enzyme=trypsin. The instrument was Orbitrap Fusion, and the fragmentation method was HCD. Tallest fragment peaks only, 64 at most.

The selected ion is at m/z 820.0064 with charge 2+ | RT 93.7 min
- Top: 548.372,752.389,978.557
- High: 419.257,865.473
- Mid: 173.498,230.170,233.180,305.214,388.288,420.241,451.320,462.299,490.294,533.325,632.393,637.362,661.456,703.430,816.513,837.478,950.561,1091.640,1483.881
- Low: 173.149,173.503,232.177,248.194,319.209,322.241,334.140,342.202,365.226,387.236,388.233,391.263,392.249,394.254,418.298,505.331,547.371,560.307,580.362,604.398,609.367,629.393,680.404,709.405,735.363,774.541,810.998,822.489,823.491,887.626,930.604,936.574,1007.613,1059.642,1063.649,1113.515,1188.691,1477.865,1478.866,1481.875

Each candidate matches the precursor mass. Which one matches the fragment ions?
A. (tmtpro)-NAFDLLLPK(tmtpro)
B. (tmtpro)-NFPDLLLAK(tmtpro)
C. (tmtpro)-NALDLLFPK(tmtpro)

A, i.e. (tmtpro)-NAFDLLLPK(tmtpro).

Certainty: firm, 99%
Annotated peaks:
- 305.214: whole tag
- 334.140: int AFD
- 342.202: int DLL
- 391.263: a1
- 419.257: b1
- 451.320: y1
- 462.299: a2
- 490.294: b2
- 548.372: y2
- 609.367: a3
- 637.362: b3
- 661.456: y3
- 735.363: b4-NH3
- 752.389: b4
- 774.541: y4
- 810.998: p-H2O++
- 837.478: a5
- 865.473: b5
- 887.626: y5
- 950.561: a6
- 978.557: b6
- 1063.649: a7
- 1091.640: b7
- 1188.691: b8
Likely also present: (tmtpro)-DLVAILEEK(tmtpro)/2 at m/z 819.50, with b2 533.325, y2 580.362, b3 632.393, b4 703.430, y3 709.405, b5 816.513, y4 822.489